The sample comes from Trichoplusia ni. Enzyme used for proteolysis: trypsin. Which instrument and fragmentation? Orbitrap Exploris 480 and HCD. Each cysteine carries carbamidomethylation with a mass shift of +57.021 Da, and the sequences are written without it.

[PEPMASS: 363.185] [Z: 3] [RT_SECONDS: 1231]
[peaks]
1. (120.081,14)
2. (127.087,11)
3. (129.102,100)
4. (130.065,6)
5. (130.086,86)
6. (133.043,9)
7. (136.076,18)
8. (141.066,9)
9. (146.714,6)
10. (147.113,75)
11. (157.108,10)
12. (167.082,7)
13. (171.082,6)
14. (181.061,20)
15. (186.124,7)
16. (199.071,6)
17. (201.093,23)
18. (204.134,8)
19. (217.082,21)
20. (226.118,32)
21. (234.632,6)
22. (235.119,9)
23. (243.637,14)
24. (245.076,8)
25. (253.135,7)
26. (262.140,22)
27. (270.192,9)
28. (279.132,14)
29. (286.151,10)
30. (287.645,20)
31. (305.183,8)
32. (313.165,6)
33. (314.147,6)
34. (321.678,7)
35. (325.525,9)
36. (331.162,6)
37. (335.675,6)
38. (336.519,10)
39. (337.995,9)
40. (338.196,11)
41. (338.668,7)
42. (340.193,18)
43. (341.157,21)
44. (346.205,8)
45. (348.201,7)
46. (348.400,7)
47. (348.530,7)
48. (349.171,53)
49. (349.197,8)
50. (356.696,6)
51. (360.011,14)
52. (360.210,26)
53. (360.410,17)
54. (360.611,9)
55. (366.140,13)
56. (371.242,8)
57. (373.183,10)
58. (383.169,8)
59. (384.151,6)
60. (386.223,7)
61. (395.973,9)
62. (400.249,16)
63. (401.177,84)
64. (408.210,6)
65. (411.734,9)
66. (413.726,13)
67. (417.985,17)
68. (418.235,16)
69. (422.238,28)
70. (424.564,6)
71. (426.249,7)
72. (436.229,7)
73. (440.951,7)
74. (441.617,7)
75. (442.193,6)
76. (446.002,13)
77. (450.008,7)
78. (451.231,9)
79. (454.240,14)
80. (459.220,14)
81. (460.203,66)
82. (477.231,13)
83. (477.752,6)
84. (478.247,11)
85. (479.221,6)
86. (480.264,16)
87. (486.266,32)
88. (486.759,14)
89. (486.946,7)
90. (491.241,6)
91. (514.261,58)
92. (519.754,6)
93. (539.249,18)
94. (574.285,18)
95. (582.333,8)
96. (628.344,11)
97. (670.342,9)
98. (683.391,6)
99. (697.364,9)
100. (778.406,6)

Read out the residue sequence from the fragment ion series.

Since the precursor at m/z 363.185 has charge 3+, its neutral mass is 1086.533 Da.

Reading from the C-terminal end, the y series starts at water plus a proton (19.018):
y1 147.113: +128.095 = K
y2 262.140: +115.027 = D
y3 349.171: +87.031 = S
y4 477.231: +128.060 = Q
y5 574.285: +97.054 = P
Final y -> MH+: 513.26 = a gap (residues unknown)

b ions in order from the N-terminus, measured from a proton (1.007):
b2 245.076: +244.069 = a gap that could be D + E, or M(+15.99) + P
b3 401.177: +156.101 = R
b4 514.261: +113.084 = L/I

From these steps alone: (244.069 Da)RLPQSDK. L stands for leucine or isoleucine, which have the same mass.

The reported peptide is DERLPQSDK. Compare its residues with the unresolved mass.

- DE: calculated 244.070, observed 244.069
Its calculated mass is 1086.531 Da, and the precursor gives 1086.533.

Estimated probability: 99%
What each peak is: y1 147.113, y2 262.140, y3 349.171, y4 477.231, y5 574.285, y5^2+ 287.645, y7^2+ 422.238, y8^2+ 486.759, b2 245.076, b3 401.177, b3^2+ 201.093, b4 514.261, y1-H2O 129.102, y1-NH3 130.086, y3-H2O 331.162, y4-H2O 459.220, y4-NH3 460.203, y5-NH3^2+ 279.132, y6-NH3 670.342, y6-NH3^2+ 335.675, y7-NH3^2+ 413.726, y8-H2O^2+ 477.752, y8-NH3^2+ 478.247, b3-H2O 383.169, b3-NH3 384.151, a2 217.082, a3 373.183, a4 486.266, internal PQ 226.118, internal RL 270.192, internal ER 286.151